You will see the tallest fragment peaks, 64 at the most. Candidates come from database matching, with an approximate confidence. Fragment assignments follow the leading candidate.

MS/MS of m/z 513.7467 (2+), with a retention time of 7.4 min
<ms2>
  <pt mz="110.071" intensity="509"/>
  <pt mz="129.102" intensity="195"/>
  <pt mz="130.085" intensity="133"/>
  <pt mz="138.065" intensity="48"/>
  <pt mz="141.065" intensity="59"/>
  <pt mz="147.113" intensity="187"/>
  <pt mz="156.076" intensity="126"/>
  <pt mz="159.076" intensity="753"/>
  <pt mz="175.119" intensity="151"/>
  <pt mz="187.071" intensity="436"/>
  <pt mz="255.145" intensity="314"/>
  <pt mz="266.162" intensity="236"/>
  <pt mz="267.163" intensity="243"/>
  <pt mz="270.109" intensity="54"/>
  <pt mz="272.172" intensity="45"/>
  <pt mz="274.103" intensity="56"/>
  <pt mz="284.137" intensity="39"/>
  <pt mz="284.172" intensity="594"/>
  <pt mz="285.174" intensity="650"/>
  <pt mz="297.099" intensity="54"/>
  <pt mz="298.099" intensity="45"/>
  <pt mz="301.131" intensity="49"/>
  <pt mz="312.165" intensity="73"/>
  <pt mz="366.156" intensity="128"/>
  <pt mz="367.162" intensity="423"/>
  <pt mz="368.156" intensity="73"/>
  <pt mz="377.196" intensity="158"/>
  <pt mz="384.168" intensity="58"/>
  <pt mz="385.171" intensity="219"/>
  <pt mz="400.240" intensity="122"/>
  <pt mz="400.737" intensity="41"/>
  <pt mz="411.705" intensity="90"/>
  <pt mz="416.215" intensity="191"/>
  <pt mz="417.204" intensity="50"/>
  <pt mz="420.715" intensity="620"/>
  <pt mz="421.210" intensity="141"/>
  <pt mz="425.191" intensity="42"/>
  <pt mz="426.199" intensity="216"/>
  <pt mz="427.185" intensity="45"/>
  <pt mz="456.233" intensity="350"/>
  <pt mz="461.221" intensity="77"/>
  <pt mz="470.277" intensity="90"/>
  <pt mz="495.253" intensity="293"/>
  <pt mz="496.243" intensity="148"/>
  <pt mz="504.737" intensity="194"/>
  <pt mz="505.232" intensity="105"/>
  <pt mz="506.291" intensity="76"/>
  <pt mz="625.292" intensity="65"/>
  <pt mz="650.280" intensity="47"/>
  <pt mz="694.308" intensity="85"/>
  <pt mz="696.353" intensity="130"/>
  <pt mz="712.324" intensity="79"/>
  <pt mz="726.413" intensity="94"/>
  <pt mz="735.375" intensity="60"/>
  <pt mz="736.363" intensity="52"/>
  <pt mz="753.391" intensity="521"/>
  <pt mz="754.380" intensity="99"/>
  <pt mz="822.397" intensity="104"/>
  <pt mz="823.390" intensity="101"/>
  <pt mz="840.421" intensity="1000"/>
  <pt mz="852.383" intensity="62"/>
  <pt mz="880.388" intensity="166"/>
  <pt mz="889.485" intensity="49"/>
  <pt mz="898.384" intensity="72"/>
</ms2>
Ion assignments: y1 (147.113), y6 (753.391), y7 (840.421), y7^2 (420.715), y8^2 (456.233), b2 (187.071), b3 (274.103), b8 (880.388), y1-H2O (129.102), y1-NH3 (130.085), y6-H2O (735.375), y6-NH3 (736.363), y7-NH3 (823.390), y7-H2O^2 (411.705), a2 (159.076), a8 (852.383), parent-H2O^2 (504.737), parent-NH3^2 (505.232), internal-GYR (377.196)
Leading candidate: DASGYRTEK (confidence 0.99)
PTMs: none
Formula: C42H67N13O17
Error: +1.0 ppm
Share of listed intensity explained: 44%
Backbone bonds with an ion: 4 of 8
Source protein: Non-specific serine/threonine protein kinase (Amuc_1769, B2UMN1)

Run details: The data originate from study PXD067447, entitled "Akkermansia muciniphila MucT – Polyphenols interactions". The sample was sourced from Akkermansia muciniphila ATCC BAA-835. Sample conditions: strain: MucT (ATCC BAA-835); material: cells; medium: basal medium; treatment: vehicle control; time: 21 h. The sample was digested using trypsin. Fragmentation: HCD; instrument: Orbitrap Exploris 480.